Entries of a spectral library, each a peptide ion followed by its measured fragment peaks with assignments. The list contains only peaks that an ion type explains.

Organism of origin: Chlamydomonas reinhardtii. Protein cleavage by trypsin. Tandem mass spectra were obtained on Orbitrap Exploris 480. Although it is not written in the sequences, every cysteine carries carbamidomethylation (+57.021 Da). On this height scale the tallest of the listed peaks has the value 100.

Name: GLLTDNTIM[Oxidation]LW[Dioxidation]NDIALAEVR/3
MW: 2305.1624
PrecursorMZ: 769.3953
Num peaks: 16
159.093 11 imm W
171.114 14 b2
175.120 61 y1
274.189 23 y2
284.198 14 b3
403.231 15 y3
474.268 23 y4
587.351 38 y5
658.391 100 y6
715.358 9 b7
771.476 33 y7
886.502 19 y8
1000.547 21 y9
1201.588 11 y10-NH3
1218.617 18 y10
1331.694 12 y11
How sure: good, 90%